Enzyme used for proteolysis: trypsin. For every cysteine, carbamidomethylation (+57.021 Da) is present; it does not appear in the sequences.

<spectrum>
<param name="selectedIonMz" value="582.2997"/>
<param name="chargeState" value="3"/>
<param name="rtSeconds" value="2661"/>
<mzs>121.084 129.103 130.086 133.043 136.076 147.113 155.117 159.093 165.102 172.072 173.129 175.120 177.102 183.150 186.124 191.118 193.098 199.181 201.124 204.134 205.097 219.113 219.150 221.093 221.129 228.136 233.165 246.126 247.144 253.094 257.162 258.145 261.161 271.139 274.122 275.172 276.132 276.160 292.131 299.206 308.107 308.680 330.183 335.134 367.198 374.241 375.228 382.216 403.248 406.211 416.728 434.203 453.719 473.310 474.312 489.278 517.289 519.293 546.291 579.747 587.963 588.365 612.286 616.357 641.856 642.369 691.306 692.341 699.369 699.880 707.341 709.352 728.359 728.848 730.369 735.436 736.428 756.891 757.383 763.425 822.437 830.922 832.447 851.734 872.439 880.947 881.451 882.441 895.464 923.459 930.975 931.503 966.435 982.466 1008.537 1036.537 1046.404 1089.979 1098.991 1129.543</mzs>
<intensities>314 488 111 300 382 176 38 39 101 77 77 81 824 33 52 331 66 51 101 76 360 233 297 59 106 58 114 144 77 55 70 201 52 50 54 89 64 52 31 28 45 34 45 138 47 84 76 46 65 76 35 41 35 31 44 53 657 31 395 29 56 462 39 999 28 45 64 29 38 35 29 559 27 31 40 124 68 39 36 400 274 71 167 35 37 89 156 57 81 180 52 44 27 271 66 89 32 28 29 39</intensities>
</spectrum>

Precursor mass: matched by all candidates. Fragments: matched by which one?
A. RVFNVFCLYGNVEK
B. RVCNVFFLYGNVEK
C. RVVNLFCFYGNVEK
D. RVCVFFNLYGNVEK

A fits best. The matched b and y ions number 16 for A, 8 for B, 6 for C and 9 for D.

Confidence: confident, 99%
Fragment annotation: 616.36 b_5, 517.29 b_4, 709.35 y_6, 129.10 y_1-H2O, 588.37 a_5, 763.43 b_6, 546.29 y_5, 136.08 Imm-Y, 133.04 Imm-C(cam), 822.44 y_7, 982.47 y_8, 258.15 y_2-H2O, 923.46 b_7, 147.11 y_1, 335.13 int(YGN), 735.44 a_6, 130.09 y_1-NH3, 1036.54 b_8, 895.46 a_7, 375.23 y_3, 403.25 b_3, 276.16 y_2, 271.14 int(GNV), 382.22 b_6²⁺, 434.20 int(YGNV), 1129.54 y_9, 453.72 b_7-NH3²⁺, 308.68 b_5²⁺